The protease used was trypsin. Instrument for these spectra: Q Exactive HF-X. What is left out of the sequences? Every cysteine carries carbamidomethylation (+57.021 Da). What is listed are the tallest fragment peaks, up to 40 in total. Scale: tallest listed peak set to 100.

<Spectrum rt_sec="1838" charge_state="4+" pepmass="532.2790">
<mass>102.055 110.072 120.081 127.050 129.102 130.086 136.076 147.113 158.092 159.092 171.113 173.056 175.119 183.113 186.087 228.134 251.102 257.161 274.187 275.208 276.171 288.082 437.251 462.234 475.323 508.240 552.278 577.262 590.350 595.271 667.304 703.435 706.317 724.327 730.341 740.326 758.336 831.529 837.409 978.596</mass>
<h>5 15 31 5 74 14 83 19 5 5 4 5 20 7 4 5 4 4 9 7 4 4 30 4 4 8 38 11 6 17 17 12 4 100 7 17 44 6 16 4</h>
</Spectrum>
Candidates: {"LNAEHDGTFYFKIDTVKK": "highly likely, 90%"}
Modifications: none
Elemental formula: C98H148N24O29
Theoretical neutral mass: 2125.0844 Da
Precursor mass error: +1.2 ppm
Share of listed intensity explained: 42%
Cleavages seen: 8 of 17
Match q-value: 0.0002
Neutral mass: 2125.087 Da
Labelled peaks: 147.113 -> y1, 275.208 -> y2, 475.323 -> y4, 590.350 -> y5, 703.435 -> y6, 831.529 -> y7, 978.596 -> y8, 228.134 -> b2, 129.102 -> y1-H2O, 130.086 -> y1-NH3, 102.055 -> immonium E, 110.072 -> immonium H, 120.081 -> immonium F, 136.076 -> immonium Y
Likely co-fragmented peptide: KTYDSYLGDDYVR, 3+, precursor 532.25. Ions: 175.119 -> y1, 274.187 -> y2, 437.251 -> y3, 508.240 -> b4, 552.278 -> y4, 595.271 -> b5, 667.304 -> y5, 724.327 -> y6, 758.336 -> b6, 837.409 -> y7